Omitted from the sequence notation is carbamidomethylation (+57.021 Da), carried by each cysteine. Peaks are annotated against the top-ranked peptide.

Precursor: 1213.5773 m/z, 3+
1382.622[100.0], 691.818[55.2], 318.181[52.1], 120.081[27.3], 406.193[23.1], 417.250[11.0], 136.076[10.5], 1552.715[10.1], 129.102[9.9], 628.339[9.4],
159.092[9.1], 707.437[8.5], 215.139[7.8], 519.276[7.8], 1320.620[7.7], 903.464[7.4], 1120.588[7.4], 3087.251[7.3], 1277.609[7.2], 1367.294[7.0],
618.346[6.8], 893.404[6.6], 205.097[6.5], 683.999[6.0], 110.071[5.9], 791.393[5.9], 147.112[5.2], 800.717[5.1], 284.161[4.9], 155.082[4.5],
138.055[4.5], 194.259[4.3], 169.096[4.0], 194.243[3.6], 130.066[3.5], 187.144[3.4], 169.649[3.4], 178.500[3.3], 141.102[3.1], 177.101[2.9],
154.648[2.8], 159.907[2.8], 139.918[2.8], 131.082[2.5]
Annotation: 147.112 -> y(1); 406.193 -> y(4); 519.276 -> y(5); 618.346 -> y(6); 893.404 -> y(8); 1382.622 -> y(13); 691.818 -> y(13)²⁺; 1552.715 -> y(15); 205.097 -> b(2); 318.181 -> b(3); 417.250 -> b(4); 129.102 -> y(1)-H2O; 177.101 -> a(2); 141.102 -> int. PA-CO; 169.096 -> int. PA; 187.144 -> int. LT-CO; 215.139 -> int. LT; 120.081 -> F immonium; 136.076 -> Y immonium; 159.092 -> W immonium
Candidates, best first:
1. GFIVFNNDDWSFSLTLQTGLPAGTYCDVISGDK via the M+1 peak: fairly high, 90%
Chemical formula: C164H241N39O53S
Calculated mass: 3636.7083 Da
Share of listed intensity explained: 74%
Protein: Pancreatic alpha-amylase (AMY2A, P04746)
Location: 440-472
Precursor neutral mass: 3637.710 Da (M+1 peak)
Residues the ladder does not order: G1-F2, F5-T18, G19-L20, P21-Y25, C26-D27, S30-D32

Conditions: Derived from Homo sapiens. Enzyme: trypsin. Fragmentation | HCD.